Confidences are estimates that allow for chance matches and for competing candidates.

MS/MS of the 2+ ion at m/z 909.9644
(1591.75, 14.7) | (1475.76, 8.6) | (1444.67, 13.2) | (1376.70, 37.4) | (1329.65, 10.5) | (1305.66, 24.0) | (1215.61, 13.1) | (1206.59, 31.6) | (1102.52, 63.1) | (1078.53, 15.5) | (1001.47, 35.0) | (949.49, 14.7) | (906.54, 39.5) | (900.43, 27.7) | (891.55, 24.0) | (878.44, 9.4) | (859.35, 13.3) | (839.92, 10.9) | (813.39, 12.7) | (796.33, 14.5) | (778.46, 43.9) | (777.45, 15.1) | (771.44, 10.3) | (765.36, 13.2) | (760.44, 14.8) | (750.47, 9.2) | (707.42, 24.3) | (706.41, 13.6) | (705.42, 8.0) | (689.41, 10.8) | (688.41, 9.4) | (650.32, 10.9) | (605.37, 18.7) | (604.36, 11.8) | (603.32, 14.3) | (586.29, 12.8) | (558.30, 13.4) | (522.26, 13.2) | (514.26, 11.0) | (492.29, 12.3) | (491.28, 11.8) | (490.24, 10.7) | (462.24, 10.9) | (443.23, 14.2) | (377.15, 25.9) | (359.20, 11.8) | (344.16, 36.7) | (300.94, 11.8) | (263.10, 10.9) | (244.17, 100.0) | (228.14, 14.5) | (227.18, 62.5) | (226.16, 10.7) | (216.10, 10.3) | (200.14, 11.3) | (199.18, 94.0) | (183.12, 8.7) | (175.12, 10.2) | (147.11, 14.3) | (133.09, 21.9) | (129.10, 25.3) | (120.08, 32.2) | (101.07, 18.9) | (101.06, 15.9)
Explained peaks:
175.12,y1 +R
765.36,y6
878.44,y7 +I
949.49,y8 +A
1078.53,y9 +E
1206.59,y10 +Q
1305.66,y11 +V
1376.70,y12 +A
1475.76,y13 +V
216.10,b2 +TN
344.16,b3 +Q
443.23,b4 +V
514.26,b5 +A
490.24,y4-H2O
101.07,Imm-Q
120.08,Imm-F
Top hit: TNQVAVQEAIQEFADR 0.99
Modified residues: none
Molecular formula: C77H123N23O28
Calculated monoisotopic mass: 1817.8908 Da
Error: +12.9 ppm
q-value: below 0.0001
Precursor neutral mass: 1817.914 Da
Stretches of unproven order: T1-N2, Q11-D15
Probable co-eluting peptide: LIFDNLTTSYQYDPK/2 at m/z 909.46, with y1 147.11, b2 227.18, y2 244.17, y3 359.20, y4 522.26, b5 603.32, y5 650.32, y6 813.39, y7 900.43, y8 1001.47, y9 1102.52, y10 1215.61, y11 1329.65, y12 1444.67, y13 1591.75

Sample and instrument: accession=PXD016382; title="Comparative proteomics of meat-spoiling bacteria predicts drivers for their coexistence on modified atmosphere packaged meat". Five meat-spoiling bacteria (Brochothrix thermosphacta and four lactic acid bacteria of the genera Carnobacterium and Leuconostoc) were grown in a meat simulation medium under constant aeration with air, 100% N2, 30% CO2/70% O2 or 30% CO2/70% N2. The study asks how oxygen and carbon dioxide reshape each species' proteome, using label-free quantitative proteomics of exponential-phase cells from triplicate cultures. Conditions of this sample: material: bacterial cells; medium: meat simulation medium; time: exponential growth phase. Digestion was done with trypsin. MS2 spectra: HCD, acquired on Q Exactive HF-X.